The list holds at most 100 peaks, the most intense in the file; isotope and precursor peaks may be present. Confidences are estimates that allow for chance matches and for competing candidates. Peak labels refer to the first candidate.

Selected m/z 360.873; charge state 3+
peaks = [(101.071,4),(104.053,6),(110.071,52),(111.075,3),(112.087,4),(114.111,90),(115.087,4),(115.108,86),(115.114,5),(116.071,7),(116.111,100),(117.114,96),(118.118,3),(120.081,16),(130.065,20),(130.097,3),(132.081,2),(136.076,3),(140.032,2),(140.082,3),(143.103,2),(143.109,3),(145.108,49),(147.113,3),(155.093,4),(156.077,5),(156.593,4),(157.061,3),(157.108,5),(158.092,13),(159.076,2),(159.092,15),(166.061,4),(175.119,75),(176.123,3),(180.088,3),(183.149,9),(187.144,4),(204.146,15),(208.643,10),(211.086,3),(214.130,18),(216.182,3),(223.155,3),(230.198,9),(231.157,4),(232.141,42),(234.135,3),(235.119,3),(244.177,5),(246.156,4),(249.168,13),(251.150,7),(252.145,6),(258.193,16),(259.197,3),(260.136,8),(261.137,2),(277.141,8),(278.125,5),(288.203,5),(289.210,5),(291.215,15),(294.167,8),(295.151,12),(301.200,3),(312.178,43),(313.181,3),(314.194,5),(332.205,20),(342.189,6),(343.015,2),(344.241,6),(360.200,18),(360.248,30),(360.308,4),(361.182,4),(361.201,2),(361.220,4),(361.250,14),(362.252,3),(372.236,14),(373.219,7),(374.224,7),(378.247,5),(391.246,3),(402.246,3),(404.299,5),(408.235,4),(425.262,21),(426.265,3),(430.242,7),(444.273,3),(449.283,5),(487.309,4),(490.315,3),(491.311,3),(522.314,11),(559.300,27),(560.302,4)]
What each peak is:
Imm-H: 110.071
Imm-H 13C: 111.075
Imm-R-NH3: 112.087
reporter: 114.111
reporter: 115.108
reporter: 115.114
reporter: 116.111
reporter: 117.114
reporter 13C: 118.118
tag ion: 145.108
y2^2+: 156.593
y1-H2O: 157.108
y1-NH3: 158.092
Imm-W: 159.092
y1: 175.119
y1 13C: 176.123
a1: 230.198
b1: 258.193
b1 13C: 259.197
y2-H2O: 294.167
y2-NH3: 295.151
y2: 312.178
y2 13C: 313.181
y3-NH3: 408.235
y3: 425.262
y3 13C: 426.265
b2: 444.273
y4: 522.314
b3: 559.300
b3 13C: 560.302
Top candidate: [+144.1021]-IWDPIHR, firm, 99%
Molecular formula: C48[13C]3H77N14[15N]O11
Calculated mass: 1079.5998 Da
Share of listed intensity explained: 61%
Measured neutral mass: 1079.597 Da

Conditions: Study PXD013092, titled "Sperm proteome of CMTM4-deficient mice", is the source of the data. Sample: Mus musculus. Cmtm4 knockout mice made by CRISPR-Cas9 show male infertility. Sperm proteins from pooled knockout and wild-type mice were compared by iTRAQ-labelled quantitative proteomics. Experimental condition: material: sperm; itraq mix: Cmtm4 knockout and wild type. Proteins were digested with trypsin. Note that the instrument was Q Exactive.